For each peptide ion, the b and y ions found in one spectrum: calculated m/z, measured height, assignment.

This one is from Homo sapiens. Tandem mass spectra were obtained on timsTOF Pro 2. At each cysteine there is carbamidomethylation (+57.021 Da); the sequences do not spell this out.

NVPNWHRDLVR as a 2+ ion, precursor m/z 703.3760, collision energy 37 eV
#1 274.187 | 100 y2
#2 387.271 | 86 y3
#3 502.298 | 93 y4
#4 795.458 | 74 y6
#5 1019.481 | 36 b8
#6 1192.633 | 59 y9
#7 1231.633 | 19 b10

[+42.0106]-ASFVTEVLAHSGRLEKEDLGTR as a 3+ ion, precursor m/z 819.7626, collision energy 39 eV
#1 348.155 | 38 b3
#2 446.272 | 40 y4
#3 447.224 | 21 b4
#4 548.271 | 26 b5
#5 561.299 | 33 y5
#6 637.347 | 29 y11^2
#7 677.314 | 36 b6
#8 680.863 | 27 y12^2
#9 749.392 | 17 y13^2
#10 776.383 | 41 b7
#11 784.911 | 43 y14^2
#12 818.437 | 18 y7
#13 820.426 | 100 b15^2
#14 841.453 | 29 y15^2
#15 890.987 | 23 y16^2
#16 947.479 | 34 y8
#17 948.994 | 19 b17^2
#18 955.508 | 32 y17^2
#19 960.504 | 23 b9
#20 1006.032 | 58 y18^2
#21 1006.508 | 21 b18^2
#22 1055.566 | 29 y19^2
#23 1060.563 | 25 y9
#24 1097.563 | 17 b10
#25 1129.100 | 30 y20^2
#26 1172.616 | 30 y21^2
#27 1184.595 | 19 b11

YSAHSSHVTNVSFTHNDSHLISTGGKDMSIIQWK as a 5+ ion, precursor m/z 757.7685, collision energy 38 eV
#1 333.192 | 77 y2
#2 385.664 | 47 b7^2
#3 435.199 | 100 b8^2
#4 459.199 | 41 b4
#5 461.251 | 31 y3
#6 485.723 | 68 b9^2
#7 542.744 | 48 b10^2
#8 546.231 | 11 b5
#9 574.335 | 11 y4
#10 574.810 | 42 y9^2
#11 592.278 | 58 b11^2
#12 603.321 | 40 y10^2
#13 635.794 | 38 b12^2
#14 682.356 | 60 y12^2
#15 687.419 | 29 y5
#16 709.328 | 52 b13^2
#17 725.872 | 29 y13^2
#18 759.852 | 57 b14^2
#19 770.322 | 47 b7
#20 774.451 | 42 y6
#21 782.414 | 58 y14^2
#22 838.956 | 41 y15^2
#23 869.390 | 7 b8
#24 905.491 | 35 y7
#25 970.438 | 27 b9
#26 986.433 | 76 b18^2
#27 1020.518 | 30 y8
#28 1054.962 | 41 b19^2
#29 1065.536 | 29 y19^2
#30 1084.481 | 40 b10
#31 1111.504 | 35 b20^2
#32 1148.613 | 6 y9
#33 1183.549 | 28 b11
#34 1205.635 | 23 y10
#35 1262.656 | 26 y11
#36 1319.107 | 67 b25^2
#37 1450.736 | 19 y13

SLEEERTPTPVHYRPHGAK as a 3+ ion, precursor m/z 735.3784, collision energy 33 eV
#1 330.166 | 33 b3
#2 483.257 | 100 y8^2
#3 509.283 | 71 y5
#4 581.317 | 61 y10^2
#5 620.314 | 90 b11^2
#6 730.891 | 41 y13^2
#7 808.942 | 60 y14^2
#8 828.448 | 42 y7
#9 848.426 | 68 b14^2
#10 965.482 | 64 b16^2
#11 965.506 | 57 y8
#12 1002.506 | 55 y17^2
#13 1043.500 | 60 b9

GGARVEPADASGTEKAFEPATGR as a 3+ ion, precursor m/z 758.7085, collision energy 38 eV
#1 404.225 | 31 y4
#2 488.764 | 82 y9^2
#3 501.278 | 79 y5
#4 506.246 | 57 b11^2
#5 553.285 | 65 y10^2
#6 570.299 | 52 b6
#7 585.281 | 63 b13^2
#8 603.809 | 51 y11^2
#9 630.321 | 62 y6
#10 632.320 | 64 y12^2
#11 649.802 | 49 b14^2
#12 713.850 | 67 b15^2
#13 738.389 | 37 b8
#14 749.368 | 60 b16^2
#15 777.389 | 29 y7
#16 822.902 | 79 b17^2
#17 848.426 | 63 y8
#18 852.913 | 35 y17^2
#19 853.416 | 62 b9
#20 887.424 | 54 b18^2
#21 924.453 | 44 b10
#22 966.969 | 100 y19^2
#23 971.469 | 39 b20^2
#24 976.521 | 25 y9
#25 1068.507 | 61 b12
#26 1105.564 | 26 y10
#27 1169.555 | 57 b13
#28 1263.633 | 27 y12
#29 1298.597 | 32 b14

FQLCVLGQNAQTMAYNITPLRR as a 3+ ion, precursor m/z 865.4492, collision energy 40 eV
#1 276.134 | 36 b2
#2 389.218 | 9 b3
#3 549.249 | 54 b4
#4 642.405 | 42 y5
#5 648.317 | 64 b5
#6 761.401 | 32 b6
#7 767.912 | 22 y13^2
#8 818.423 | 33 b7
#9 888.962 | 28 y15^2
#10 917.473 | 42 y16^2
#11 974.015 | 100 y17^2
#12 1023.549 | 35 y18^2
#13 1060.524 | 17 b9
#14 1103.565 | 77 y19^2
#15 1160.107 | 38 y20^2